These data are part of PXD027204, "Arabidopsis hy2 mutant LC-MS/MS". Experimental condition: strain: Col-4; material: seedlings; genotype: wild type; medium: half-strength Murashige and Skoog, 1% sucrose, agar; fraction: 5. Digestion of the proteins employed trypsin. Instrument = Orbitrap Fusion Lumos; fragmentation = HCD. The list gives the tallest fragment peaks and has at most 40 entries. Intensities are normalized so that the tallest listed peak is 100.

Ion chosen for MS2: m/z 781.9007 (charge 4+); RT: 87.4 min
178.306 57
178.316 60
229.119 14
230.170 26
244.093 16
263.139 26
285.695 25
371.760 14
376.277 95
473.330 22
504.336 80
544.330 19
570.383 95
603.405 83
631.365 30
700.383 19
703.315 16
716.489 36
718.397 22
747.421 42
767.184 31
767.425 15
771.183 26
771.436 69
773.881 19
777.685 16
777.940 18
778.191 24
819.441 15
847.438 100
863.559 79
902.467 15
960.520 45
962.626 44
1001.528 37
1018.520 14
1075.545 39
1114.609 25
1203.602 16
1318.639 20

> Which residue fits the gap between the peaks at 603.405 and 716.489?
Spacing 113.084 -> leucine or isoleucine (L/I), residue mass 113.084.

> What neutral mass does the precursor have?
Computed: 3123.574 Da. Method: (m/z − 1.00728) × 4.

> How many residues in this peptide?
24 residues long.

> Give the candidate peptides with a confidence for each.
  (tmt)-VNTSSELDQDSEDGENNVVFIVQK(tmt), 99%

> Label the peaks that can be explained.
376.277 y1
504.336 y2
603.405 y3
716.489 y4
863.559 y5
962.626 y6
544.330 b3
631.365 b4
718.397 b5
847.438 b6
960.520 b7
1075.545 b8
1203.602 b9
1318.639 b10
700.383 b5-H2O
819.441 a6
229.119 int LD
244.093 int DQ
230.170 tag ion

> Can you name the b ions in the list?
b3, b4, b5, b6, b7, b8, b9 and b10.

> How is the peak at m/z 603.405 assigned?
The signal at m/z 603.405 corresponds to y3, namely the last 3 residues (VQK), charge 1+.